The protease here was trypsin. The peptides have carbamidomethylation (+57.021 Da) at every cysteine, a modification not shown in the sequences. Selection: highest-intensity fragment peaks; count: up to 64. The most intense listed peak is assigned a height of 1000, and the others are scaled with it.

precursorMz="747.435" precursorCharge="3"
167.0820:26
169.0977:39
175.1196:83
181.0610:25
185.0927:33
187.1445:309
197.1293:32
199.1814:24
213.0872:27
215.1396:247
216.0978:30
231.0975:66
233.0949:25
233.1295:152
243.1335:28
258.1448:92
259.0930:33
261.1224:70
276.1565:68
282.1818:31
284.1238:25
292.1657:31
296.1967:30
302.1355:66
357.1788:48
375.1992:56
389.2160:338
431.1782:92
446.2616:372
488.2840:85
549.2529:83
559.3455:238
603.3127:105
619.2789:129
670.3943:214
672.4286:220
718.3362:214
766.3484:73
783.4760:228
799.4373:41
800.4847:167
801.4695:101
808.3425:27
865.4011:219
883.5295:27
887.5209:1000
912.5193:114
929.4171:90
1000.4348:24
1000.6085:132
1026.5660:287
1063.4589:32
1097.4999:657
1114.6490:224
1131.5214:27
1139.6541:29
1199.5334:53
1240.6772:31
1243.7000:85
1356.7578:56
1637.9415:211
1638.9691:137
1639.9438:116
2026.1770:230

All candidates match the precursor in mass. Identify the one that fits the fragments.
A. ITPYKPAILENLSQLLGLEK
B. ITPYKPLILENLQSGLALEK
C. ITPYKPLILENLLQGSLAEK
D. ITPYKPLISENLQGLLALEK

ITPYKPAILENLSQLLGLEK, labeled A.

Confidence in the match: almost certain, 99%
Explained peaks: 276.1565 y2, 446.2616 y4, 559.3455 y5, 672.4286 y6, 800.4847 y7, 887.5209 y8, 1000.6085 y9, 1114.6490 y10, 1243.7000 y11, 1356.7578 y12, 1637.9415 y15, 883.5295 y16++, 2026.1770 y18, 215.1396 b2, 1240.6772 b11, 258.1448 y2-H2O, 783.4760 y7-NH3, 197.1293 b2-H2O, 187.1445 a2, 169.0977 int(PA), 216.0978 int(SQ), 233.1295 int(PY-CO), 243.1335 int(LE), 261.1224 int(PY), 282.1818 int(PAI), 292.1657 int(YK), 357.1788 int(LEN), 389.2160 int(PYK), 670.3943 int(PYKPAI)
Likely co-fragmented peptide: ATEEIYEGFADM[+15.9949]FDDLAER/3 at m/z 746.66, with 175.1196 y1, 302.1355 b3, 375.1992 y3, 431.1782 b4, 488.2840 y4, 603.3127 y5, 718.3362 y6, 865.4011 y7